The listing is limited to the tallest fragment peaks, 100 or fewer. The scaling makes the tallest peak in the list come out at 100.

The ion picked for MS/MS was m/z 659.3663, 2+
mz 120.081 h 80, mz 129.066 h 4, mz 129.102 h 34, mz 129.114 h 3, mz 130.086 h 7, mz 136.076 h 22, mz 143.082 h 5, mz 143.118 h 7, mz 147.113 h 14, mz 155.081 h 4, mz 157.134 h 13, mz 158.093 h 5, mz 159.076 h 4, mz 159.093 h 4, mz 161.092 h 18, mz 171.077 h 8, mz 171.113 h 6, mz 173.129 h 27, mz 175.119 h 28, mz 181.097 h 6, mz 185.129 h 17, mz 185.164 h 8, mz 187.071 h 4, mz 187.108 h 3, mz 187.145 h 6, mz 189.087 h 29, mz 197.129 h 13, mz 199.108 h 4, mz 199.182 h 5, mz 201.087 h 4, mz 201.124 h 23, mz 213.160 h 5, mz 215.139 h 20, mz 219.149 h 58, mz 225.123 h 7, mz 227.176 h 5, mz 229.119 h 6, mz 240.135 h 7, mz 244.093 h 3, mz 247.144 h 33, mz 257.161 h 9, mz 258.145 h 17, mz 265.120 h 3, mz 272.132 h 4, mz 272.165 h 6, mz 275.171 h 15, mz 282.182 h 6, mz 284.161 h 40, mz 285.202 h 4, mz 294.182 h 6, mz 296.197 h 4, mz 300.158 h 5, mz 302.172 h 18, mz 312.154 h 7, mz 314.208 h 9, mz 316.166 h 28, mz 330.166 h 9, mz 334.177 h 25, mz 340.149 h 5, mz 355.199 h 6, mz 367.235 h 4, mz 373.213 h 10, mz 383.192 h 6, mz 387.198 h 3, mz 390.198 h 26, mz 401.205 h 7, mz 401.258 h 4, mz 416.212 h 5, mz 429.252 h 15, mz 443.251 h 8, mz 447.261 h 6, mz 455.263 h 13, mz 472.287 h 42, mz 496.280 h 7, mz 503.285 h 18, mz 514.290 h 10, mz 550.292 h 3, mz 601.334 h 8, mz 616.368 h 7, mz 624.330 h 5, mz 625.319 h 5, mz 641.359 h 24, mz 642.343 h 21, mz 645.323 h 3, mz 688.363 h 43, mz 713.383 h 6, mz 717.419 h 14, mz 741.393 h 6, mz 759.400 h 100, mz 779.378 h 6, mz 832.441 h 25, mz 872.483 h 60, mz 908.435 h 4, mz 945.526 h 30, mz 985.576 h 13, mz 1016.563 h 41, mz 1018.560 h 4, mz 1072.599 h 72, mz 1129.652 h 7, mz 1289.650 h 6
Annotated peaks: y9 = 1016.563, b3-H2O = 284.161, y1-H2O = 129.102, y8 = 945.526, b2 = 189.087, y3 = 390.198, y7 = 832.441, a2 = 161.092, b3 = 302.172, y4 = 503.285, y2-NH3 = 258.145, y2 = 275.171, y6 = 717.419, y1 = 147.113, b4 = 373.213, int LDT = 330.166, y2-H2O = 257.161, int LDTI = 443.251, b2-H2O = 171.077, int LDT-H2O = 312.154, y5 = 616.368, y10 = 1129.652, int ALDT = 401.205, y1-NH3 = 130.086, b4-H2O = 355.199, int ALD = 300.158
Best candidate: TSIALDTIIN[+0.9840]QK, very strong, 99%
Molecular formula: C57H100N14O21; Error: -0.5 ppm; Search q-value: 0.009; Protein match: ATP synthase subunit alpha (atpA, A0A6B7IHV9); Residues: 175-186; Observed mass: 1316.718 Da

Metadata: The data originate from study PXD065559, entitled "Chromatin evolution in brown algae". Recorded for this sample: organism: Undaria pinnatifida; medium: Provasoli enriched seawater; extract: acid-extracted histones, in-gel trypsin digest; method: Orbitrap Astral, data-dependent acquisition. Digest: trypsin. Fragmentation: HCD.